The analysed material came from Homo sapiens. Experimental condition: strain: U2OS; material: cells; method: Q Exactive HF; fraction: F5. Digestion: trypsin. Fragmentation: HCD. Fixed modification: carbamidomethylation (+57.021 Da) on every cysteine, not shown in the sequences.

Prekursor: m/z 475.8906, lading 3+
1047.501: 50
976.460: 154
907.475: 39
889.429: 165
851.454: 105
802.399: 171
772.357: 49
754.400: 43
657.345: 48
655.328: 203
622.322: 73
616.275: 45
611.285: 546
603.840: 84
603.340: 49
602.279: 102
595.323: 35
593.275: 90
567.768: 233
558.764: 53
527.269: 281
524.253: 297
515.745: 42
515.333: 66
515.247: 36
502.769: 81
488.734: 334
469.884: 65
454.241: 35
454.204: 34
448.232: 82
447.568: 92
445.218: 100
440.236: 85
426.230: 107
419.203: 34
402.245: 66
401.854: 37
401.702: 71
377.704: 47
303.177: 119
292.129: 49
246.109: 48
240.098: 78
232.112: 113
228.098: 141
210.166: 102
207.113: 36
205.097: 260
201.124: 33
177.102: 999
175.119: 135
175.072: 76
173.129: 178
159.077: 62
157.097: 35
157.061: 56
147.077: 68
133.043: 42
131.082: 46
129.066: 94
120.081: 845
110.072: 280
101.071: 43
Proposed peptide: GFSSASSFQSHQR
Conf.: high, 99%
Modified residues: none; Monoisotopic mass: 1424.6433 Da; Mass error: +4.7 ppm; Intensity explained: 75%; Backbone bonds with an ion: 11 of 12; Taxon: Homo sapiens; Precursor neutral mass: 1424.650 Da; Order not shown by the fragments: G1-F2
Labelled peaks: 175.119 y_1; 303.177 y_2; 440.236 y_3; 527.269 y_4; 655.328 y_5; 802.399 y_6; 401.702 y_6++; 889.429 y_7; 445.218 y_7++; 976.460 y_8; 488.734 y_8++; 1047.501 y_9; 524.253 y_9++; 567.768 y_10++; 611.285 y_11++; 205.097 b_2; 292.129 b_3; 515.247 y_9-H2O++; 515.745 y_9-NH3++; 558.764 y_10-H2O++; 602.279 y_11-H2O++; 177.102 a_2; 469.884 p-H2O+++; 131.082 int SA-CO; 147.077 int SS-CO; 157.061 int SS-H2O; 159.077 int SA; 175.072 int SS; 228.098 int SSA-H2O; 246.109 int SSA; 101.071 imm. Q; 110.072 imm. H; 120.081 imm. F